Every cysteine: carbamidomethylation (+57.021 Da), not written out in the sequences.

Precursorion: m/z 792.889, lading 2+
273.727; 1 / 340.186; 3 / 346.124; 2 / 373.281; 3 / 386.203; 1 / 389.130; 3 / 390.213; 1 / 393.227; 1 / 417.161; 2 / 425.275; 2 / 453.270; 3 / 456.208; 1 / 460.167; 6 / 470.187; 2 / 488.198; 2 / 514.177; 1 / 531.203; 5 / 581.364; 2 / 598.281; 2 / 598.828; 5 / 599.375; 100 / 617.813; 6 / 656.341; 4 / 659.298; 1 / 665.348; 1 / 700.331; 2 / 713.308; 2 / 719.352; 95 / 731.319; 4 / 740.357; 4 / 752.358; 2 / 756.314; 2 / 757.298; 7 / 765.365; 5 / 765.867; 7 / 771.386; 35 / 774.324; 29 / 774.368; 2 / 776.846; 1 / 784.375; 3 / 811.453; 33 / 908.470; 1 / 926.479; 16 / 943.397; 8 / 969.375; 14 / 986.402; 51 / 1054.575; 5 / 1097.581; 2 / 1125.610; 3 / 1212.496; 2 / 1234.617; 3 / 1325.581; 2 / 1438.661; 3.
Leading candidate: (+43.01)-TEDAAKDPDPELLK, 0.70
Neutral mass: 1583.763 Da
Assignments:
273.727; 1 (n/a) / 340.186; 3 (internal PEL) / 346.124; 2 (n/a) / 373.281; 3 (y3) / 386.203; 1 (internal DAAK) / 389.130; 3 (b3) / 390.213; 1 (n/a) / 393.227; 1 (n/a) / 417.161; 2 (n/a) / 425.275; 2 (n/a) / 453.270; 3 (internal PELL) / 456.208; 1 (internal KDPD) / 460.167; 6 (b4) / 470.187; 2 (n/a) / 488.198; 2 (n/a) / 514.177; 1 (n/a) / 531.203; 5 (b5) / 581.364; 2 (y5-H2O) / 598.281; 2 (n/a) / 598.828; 5 (y11++) / 599.375; 100 (y5) / 617.813; 6 (n/a) / 656.341; 4 (y12++) / 659.298; 1 (b6) / 665.348; 1 (internal PDPELL) / 700.331; 2 (n/a) / 713.308; 2 (n/a) / 719.352; 95 (n/a) / 731.319; 4 (n/a) / 740.357; 4 (n/a) / 752.358; 2 (n/a) / 756.314; 2 (b7-H2O) / 757.298; 7 (b7-NH3) / 765.365; 5 (n/a) / 765.867; 7 (n/a) / 771.386; 35 (n/a) / 774.324; 29 (b7) / 774.368; 2 (n/a) / 776.846; 1 (n/a) / 784.375; 3 (prec-NH3++) / 811.453; 33 (y7) / 908.470; 1 (y8-H2O) / 926.479; 16 (y8) / 943.397; 8 (n/a) / 969.375; 14 (b9-NH3) / 986.402; 51 (b9) / 1054.575; 5 (y9) / 1097.581; 2 (n/a) / 1125.610; 3 (y10) / 1212.496; 2 (b11) / 1234.617; 3 (n/a) / 1325.581; 2 (b12) / 1438.661; 3 (b13).

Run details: The biological source of the sample is Mus musculus. Experimental condition: genotype: humanized sickle cell disease (Townes); material: urinary exosomes. Digestion of the proteins employed trypsin. Note that the data were acquired on LTQ Orbitrap with CID fragmentation.